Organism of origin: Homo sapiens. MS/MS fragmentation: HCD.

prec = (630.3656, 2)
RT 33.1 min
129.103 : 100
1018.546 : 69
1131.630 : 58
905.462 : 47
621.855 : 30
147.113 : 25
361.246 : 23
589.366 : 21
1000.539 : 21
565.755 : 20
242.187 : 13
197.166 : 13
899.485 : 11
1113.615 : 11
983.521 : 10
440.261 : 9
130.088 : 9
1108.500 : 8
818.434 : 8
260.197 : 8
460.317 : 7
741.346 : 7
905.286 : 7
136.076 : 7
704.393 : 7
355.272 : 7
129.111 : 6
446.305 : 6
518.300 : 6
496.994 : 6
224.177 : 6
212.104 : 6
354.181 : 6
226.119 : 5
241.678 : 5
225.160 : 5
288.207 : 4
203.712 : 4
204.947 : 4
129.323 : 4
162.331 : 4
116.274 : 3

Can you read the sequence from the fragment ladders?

Neutral mass 1258.717 Da (precursor m/z 630.3656, 2+).

y series read C-terminus first; origin at water plus a proton (19.018):
y1 147.113: +128.095 = K
y2 260.197: +113.084 = L/I
y3 361.246: +101.049 = T
y4 460.317: +99.071 = V
y5 589.366: +129.049 = E
y6 704.393: +115.027 = D
y7 818.434: +114.041 = N
y8 905.462: +87.028 = S
y9 1018.546: +113.084 = L/I
y10 1131.630: +113.084 = L/I
End of the y ladder to MH+: 128.09 = K

b fragments, read from the N-terminus, starting with one proton (1.007):
b2 242.187: +241.180 = perhaps K + L/I (order unknown)
b3 355.272: +113.085 = L/I
b? 899.485: +544.213 = an unresolved gap
b? 1000.539: +101.054 = T
b? 1113.615: +113.076 = L/I
What remains between the final b ion and the whole peptide (MH+, less water)? 128.10 = K

Matched peptide: KLLSNDEVTIK. Calculated mass: 1258.713 Da. The masses do not tell L from I, so that choice is not read from the ladders.

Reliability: near certain, 99%
Fragment assignments: y1-H2O 129.103, y1-NH3 130.088, y1 147.113, b2-H2O 224.177, b2-NH3 225.160, b2 242.187, y2 260.197, b3 355.272, y3 361.246, y4 460.317, y5 589.366, precursor-NH3²⁺ 621.855, y6 704.393, y7 818.434, b8 899.485, y8 905.462, b9-NH3 983.521, b9 1000.539, y9 1018.546, b10 1113.615, y10 1131.630